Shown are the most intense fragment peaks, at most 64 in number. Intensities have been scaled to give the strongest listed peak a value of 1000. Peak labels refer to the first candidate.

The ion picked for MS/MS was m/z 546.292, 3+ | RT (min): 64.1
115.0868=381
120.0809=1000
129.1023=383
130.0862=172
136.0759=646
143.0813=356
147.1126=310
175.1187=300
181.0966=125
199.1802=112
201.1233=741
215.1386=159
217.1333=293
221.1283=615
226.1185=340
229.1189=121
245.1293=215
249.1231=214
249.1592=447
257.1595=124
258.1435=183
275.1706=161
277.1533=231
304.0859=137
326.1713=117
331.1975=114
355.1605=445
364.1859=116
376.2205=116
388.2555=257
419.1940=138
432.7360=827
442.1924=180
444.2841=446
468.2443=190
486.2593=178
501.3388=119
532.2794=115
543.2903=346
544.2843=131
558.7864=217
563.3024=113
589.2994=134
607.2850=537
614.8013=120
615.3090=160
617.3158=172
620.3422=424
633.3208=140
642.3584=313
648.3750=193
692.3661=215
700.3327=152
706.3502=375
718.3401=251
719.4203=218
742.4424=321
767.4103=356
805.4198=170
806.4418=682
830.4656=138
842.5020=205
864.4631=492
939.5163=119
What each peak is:
ion	m/z
y7	806.44
Y immonium	136.08
a2	249.16
PQE internal	355.16
y1-H2O	129.10
y7-CH4SO	742.44
y1	147.11
y3	388.26
b6	718.34
b2	277.15
y5	648.38
PQEL internal	468.24
y2-NH3	258.14
SPQE internal	442.19
y1-NH3	130.09
y2	275.17
b6-H2O	700.33
LSAM[+15.9949] internal	419.19
b5	589.30
y2-H2O	257.16
y4	501.34
b3	364.19
Call: LYSPQELSAM[+15.9949]ILQK
Assignment confidence: 0.99
Modified residues: oxidation on M10
Molecular formula: C73H121N17O23S
Explained intensity: 33%
Cleavages seen: 10 of 13
Neutral mass: 1635.854 Da
Order taken from the database: L1-Y2, P4-Q5, S8-A9

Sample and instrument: The biological material was derived from Maribacter sp. MAR_2009_72. Experimental condition: strain: MAR_2009_72 (DSM 29384); material: cells; medium: HaHa_100V with 0.3 g/L casamino acids; treatment: galactose; dose: 2 g/L; time: harvest at OD600 0.25. Proteolytic enzyme: trypsin. MS instrument: Q Exactive HF | fragmentation: HCD.